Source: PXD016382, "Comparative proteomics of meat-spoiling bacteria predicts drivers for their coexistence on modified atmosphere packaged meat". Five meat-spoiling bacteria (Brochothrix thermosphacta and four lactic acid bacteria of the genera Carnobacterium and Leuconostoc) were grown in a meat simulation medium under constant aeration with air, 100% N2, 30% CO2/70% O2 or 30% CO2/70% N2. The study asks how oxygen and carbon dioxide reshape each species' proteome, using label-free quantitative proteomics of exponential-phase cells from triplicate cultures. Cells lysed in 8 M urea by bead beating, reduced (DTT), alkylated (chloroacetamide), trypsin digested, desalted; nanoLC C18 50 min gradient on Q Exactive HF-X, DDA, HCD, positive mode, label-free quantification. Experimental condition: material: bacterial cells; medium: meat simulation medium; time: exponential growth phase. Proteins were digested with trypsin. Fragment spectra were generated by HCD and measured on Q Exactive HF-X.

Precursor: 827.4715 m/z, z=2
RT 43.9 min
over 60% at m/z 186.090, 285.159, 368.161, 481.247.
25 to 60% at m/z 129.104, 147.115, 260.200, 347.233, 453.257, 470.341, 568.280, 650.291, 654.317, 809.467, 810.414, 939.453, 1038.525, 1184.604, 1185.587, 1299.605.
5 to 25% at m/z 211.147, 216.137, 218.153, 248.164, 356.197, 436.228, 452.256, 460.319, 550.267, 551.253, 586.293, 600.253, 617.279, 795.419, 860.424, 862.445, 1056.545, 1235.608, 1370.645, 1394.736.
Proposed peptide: TRDELGTSPVQPLIK
Posterior probability: 90%
Modifications: none
Chemical formula: C72H124N20O24
Mass error: +11.3 ppm
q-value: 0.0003
Order taken from the database: T1-S8, P9-V10, P12-L13
Identified fragments:
1184.604  b11
260.200  y2
470.341  y4
147.115  y1
129.104  y1-H2O
860.424  b8
1056.545  b10
1394.736  b13